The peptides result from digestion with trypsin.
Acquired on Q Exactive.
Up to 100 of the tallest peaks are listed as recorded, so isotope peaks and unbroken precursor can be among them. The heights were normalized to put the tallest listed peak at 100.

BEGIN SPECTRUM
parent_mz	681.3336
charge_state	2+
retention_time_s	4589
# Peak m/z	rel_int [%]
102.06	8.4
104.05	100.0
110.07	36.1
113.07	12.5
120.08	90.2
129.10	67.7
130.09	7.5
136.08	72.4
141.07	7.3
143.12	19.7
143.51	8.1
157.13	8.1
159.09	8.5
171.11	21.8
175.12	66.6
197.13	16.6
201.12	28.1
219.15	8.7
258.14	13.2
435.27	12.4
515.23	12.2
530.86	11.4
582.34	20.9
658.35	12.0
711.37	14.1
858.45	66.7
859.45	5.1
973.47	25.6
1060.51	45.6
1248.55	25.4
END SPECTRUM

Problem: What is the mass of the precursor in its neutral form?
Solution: Neutral mass: 1360.653 Da; formula: (m/z − 1.00728) × 2.

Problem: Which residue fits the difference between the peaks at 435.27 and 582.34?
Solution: The two peaks differ by 147.07; this matches phenylalanine (F), residue mass 147.07.

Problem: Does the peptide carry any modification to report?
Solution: Modifications to report: none.

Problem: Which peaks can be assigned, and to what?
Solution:
m/z 175.12: y_1
m/z 435.27: y_3
m/z 582.34: y_4
m/z 711.37: y_5
m/z 858.45: y_6
m/z 973.47: y_7
m/z 1060.51: y_8
m/z 1248.55: y_10
m/z 171.11: b_2
m/z 143.12: a_2
m/z 102.06: immonium E
m/z 104.05: immonium M
m/z 120.08: immonium F
m/z 859.45: y_6 isotope

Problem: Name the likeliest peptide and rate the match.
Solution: LGMSDFEFFIR
Confidence: 0.99